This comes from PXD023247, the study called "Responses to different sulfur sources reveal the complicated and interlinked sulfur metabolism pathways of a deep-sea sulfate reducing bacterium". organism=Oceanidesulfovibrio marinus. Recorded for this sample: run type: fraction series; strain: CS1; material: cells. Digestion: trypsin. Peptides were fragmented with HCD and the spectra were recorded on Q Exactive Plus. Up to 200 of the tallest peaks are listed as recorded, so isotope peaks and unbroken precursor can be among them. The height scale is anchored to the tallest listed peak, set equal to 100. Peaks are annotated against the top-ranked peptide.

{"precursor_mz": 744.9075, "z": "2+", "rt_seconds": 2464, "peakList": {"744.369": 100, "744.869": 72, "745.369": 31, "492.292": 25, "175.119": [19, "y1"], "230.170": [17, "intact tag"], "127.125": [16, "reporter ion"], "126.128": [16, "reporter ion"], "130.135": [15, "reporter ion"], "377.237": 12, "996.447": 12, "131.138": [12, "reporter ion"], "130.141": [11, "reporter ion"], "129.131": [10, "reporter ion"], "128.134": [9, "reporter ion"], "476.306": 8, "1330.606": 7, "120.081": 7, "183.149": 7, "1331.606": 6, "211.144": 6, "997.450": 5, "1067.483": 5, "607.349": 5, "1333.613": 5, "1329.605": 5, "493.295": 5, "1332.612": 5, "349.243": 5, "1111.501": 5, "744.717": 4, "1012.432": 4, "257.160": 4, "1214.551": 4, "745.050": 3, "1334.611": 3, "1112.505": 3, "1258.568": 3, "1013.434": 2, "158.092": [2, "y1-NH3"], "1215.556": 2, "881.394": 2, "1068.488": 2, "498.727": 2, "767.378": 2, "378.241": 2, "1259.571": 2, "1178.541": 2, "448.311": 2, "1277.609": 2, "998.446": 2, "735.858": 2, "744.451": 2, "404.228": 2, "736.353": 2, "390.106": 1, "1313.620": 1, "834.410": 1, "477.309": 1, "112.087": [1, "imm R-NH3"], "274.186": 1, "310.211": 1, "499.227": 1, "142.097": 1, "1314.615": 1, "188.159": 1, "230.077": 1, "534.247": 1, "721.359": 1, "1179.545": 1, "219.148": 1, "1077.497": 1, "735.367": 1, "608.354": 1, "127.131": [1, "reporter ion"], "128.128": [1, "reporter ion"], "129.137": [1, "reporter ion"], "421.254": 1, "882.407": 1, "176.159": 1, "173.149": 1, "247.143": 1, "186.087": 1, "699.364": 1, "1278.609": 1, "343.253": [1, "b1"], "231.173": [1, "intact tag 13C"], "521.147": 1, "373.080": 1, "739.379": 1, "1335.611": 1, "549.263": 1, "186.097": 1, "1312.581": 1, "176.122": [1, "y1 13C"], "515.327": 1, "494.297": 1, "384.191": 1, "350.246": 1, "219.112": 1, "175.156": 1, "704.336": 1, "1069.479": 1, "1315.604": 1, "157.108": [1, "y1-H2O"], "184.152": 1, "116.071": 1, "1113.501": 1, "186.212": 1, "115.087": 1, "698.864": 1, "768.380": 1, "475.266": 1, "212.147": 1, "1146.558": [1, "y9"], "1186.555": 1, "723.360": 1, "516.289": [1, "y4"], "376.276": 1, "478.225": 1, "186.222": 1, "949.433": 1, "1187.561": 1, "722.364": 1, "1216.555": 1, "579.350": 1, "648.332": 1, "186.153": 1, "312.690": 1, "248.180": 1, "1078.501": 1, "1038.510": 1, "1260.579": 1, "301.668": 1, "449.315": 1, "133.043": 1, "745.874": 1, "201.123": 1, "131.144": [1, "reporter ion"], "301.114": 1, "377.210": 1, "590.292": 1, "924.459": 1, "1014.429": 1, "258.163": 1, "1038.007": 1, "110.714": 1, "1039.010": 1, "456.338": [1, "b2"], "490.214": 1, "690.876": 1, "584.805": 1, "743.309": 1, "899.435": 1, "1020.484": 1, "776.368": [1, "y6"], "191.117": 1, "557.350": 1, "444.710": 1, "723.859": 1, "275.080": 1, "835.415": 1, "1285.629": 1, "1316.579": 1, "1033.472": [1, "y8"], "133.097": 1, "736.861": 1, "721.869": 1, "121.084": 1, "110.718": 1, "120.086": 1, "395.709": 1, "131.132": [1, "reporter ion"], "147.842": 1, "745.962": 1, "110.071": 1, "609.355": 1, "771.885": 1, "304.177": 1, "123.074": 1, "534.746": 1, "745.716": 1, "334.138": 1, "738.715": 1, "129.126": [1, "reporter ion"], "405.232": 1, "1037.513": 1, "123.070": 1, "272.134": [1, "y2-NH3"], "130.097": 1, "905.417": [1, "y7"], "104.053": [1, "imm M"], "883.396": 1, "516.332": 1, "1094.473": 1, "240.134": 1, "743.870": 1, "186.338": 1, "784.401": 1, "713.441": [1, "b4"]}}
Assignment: (tmt)-LLQEMENINR
Probability: 0.90
Runners-up: none close
Calculated monoisotopic mass: 1487.7969 Da; Share of listed intensity explained: 23%; Bonds covered: 6 of 9; From protein: Phosphate uptake regulator PhoU (DQK91_12530, A0A6P1ZI39); Position in protein: 292-301; Taxon: Oceanidesulfovibrio marinus; Measured neutral mass: 1487.800 Da; Order taken from the database: M5-E6, N7-N9
Likely interfering peptide: (tmt)-FVMC(cam)NDAFVR, 2+, precursor 744.37. Ions: y2 274.186, y3 421.254, b2 476.306, y4 492.292, b3 607.349, y6 721.359, b4 767.378, y7 881.394, b6 996.447, y8 1012.432, b7 1067.483, y9 1111.501, b8 1214.551, b9 1313.620